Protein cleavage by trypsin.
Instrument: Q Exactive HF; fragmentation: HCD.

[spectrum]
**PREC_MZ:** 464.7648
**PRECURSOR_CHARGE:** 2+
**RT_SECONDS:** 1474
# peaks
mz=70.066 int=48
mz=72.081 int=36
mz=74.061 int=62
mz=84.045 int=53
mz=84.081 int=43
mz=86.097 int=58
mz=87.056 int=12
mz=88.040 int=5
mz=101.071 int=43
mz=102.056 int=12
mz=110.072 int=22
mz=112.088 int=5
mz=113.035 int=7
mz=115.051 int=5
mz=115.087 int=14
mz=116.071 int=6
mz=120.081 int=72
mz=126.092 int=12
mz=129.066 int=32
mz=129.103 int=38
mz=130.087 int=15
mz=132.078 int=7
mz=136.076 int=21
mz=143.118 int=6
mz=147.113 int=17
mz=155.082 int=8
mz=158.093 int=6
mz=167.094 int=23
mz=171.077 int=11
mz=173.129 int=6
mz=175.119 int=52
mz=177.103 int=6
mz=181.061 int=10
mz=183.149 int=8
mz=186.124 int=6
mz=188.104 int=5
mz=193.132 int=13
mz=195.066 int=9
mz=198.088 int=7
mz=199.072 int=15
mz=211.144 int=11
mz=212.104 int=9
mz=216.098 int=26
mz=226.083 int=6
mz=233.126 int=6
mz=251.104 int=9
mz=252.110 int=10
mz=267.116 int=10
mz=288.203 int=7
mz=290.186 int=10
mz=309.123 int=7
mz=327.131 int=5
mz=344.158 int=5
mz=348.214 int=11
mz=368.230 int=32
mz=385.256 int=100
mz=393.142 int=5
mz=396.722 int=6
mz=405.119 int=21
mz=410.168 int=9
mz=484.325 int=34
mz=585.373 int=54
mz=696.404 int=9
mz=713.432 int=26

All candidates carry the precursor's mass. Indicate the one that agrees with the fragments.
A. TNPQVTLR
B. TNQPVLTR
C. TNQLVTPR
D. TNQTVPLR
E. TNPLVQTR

TNQTVPLR, option D.

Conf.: confident, 99%
Fragment matches: y1 = 175.12 | y2 = 288.20 | y3 = 385.26 | y4 = 484.33 | y5 = 585.37 | y6 = 713.43 | b2 = 216.10 | b3 = 344.16 | y1-NH3 = 158.09 | y3-NH3 = 368.23 | y6-NH3 = 696.40 | y6-H2O²⁺ = 348.21 | b2-H2O = 198.09 | b2-NH3 = 199.07 | b3-NH3 = 327.13 | a1 = 74.06 | a2 = 188.10 | int PL-CO = 183.15 | int PL = 211.14 | imm P = 70.07 | imm V = 72.08 | imm Q-NH3 = 84.05 | imm L/I = 86.10 | imm N = 87.06 | imm Q = 101.07 | imm R-NH3 = 112.09